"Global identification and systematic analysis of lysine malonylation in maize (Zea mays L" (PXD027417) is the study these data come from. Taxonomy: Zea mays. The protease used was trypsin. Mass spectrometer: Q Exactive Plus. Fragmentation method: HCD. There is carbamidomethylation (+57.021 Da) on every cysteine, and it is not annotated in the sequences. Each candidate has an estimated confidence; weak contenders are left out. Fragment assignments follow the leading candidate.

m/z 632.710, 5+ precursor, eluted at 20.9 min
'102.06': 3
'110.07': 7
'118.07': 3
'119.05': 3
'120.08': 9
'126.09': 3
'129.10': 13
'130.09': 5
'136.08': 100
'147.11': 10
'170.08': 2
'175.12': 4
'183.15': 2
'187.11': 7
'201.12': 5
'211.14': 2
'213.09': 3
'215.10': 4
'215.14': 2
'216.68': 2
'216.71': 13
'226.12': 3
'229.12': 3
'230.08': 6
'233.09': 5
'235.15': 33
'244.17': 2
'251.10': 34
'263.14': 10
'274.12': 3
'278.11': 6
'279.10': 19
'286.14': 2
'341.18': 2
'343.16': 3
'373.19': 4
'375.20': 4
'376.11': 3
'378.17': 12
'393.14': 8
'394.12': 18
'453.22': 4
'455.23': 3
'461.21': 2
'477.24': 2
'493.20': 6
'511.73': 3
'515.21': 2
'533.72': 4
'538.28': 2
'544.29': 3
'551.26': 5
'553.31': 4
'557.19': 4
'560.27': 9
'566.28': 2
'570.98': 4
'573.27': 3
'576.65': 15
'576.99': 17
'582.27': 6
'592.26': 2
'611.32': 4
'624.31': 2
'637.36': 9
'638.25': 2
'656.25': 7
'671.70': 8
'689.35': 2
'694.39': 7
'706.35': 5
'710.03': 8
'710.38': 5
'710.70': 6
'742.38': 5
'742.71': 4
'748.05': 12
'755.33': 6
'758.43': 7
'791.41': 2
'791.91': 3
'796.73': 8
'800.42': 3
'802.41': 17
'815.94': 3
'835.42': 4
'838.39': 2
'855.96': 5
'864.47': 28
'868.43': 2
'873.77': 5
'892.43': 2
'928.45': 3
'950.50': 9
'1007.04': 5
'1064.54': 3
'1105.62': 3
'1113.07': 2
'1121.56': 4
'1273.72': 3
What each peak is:
y1 147.11
y4 375.20
y10 1105.62
y10 2+ 553.31
y12 1273.72
y12 2+ 637.36
y13 2+ 694.39
y14 2+ 758.43
y15 2+ 815.94
y15 3+ 544.29
y16 2+ 864.47
y16 3+ 576.65
y18 2+ 950.50
y19 2+ 1007.04
y19 3+ 671.70
y20 2+ 1064.54
y20 3+ 710.03
y21 2+ 1121.56
y21 3+ 748.05
y22 3+ 802.41
y23 3+ 835.42
y24 3+ 873.77
b2 263.14
b3 378.17
b5 656.25
b6 755.33
y1-H2O 129.10
y1-NH3 130.09
y16-NH3 2+ 855.96
y21-NH3 2+ 1113.07
b5-H2O 638.25
a2 235.15
internal DV-CO 187.11
internal DL-CO 201.12
internal DP 213.09
internal DV 215.10
internal DL 229.12
internal ND 230.08
internal YD-CO 251.10
internal YN 278.11
internal YD 279.10
internal DLG 286.14
internal PDK 341.18
internal NDL 343.16
internal YND 393.14
internal DYD 394.12
internal PDKN 455.23
internal DYDV 493.20
internal YDYD 557.19
H immonium 110.07
Y immonium 136.08
y16 3+ 13C 576.99
y20 3+ 13C 710.38
y20 3+ 13C2 710.70
Likeliest peptide: VYDYDVYNDLGDPDKNPAHQRPVLGGNK, 99%
Mods: none
Intensity explained: 76%
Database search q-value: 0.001
Precursor neutral mass: 3158.514 Da
Residues the ladder does not order: V1-Y2, G11-D12, P17-A18, H19-L24, G25-N27